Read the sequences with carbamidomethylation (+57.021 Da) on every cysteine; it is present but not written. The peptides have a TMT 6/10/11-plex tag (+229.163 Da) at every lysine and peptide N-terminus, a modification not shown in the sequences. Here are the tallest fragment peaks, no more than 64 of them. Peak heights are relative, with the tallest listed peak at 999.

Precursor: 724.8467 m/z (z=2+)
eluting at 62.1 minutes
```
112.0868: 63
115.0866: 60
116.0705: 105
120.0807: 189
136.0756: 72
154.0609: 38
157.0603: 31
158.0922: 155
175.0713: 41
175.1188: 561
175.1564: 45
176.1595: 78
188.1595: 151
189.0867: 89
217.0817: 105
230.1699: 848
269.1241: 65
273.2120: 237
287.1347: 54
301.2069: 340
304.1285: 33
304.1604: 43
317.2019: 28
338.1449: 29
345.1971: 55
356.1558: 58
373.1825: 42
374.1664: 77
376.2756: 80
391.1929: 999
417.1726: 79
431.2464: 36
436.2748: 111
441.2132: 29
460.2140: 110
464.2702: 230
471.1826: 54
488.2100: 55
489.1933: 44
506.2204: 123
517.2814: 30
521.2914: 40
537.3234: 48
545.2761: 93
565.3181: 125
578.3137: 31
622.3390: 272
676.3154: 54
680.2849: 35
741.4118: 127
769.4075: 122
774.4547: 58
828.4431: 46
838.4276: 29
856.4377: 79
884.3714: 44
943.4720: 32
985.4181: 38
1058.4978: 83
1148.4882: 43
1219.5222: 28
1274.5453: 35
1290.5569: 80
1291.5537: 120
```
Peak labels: 175.1188: y1, 304.1604: y2, 391.1929: y3, 506.2204: y4, 680.2849: y6, 884.3714: y8, 985.4181: y9, 1148.4882: y10, 301.2069: b1, 464.2702: b2, 565.3181: b3, 622.3390: b4, 769.4075: b5, 856.4377: b6, 943.4720: b7, 1058.4978: b8, 158.0922: y1-NH3, 287.1347: y2-NH3, 373.1825: y3-H2O, 374.1664: y3-NH3, 488.2100: y4-H2O, 489.1933: y4-NH3, 838.4276: b6-H2O, 273.2120: a1, 436.2748: a2, 537.3234: a3, 741.4118: a5, 828.4431: a6, 157.0603: internal SS-H2O, 175.0713: internal SS, 189.0867: internal SE-CO, 217.0817: internal SE, 112.0868: Imm-R-NH3, 120.0807: Imm-F, 136.0756: Imm-Y, 230.1699: intact tag
Putative peptide: AYTGFSSN[+0.9840]SER
Confidence: near certain
Other possibilities: none found
Formula: C59[13C]4H94N15[15N]O23
Monoisotopic mass: 1447.6782 Da
Mass error: +0.4 ppm
Bonds covered: 10 of 10
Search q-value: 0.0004
Protein match: Protein phosphatase 1G (PPM1G, O15355)
Species: Homo sapiens
Order not fixed by the main ion series: none

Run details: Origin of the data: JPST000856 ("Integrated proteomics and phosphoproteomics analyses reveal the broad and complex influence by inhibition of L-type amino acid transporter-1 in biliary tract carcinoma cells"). Sampled organism(s): Homo sapiens. The sample: strain: KKU-213; material: biliary tract cancer cells; extract: whole proteome. Digest: trypsin. Instrument of acquisition: Q Exactive.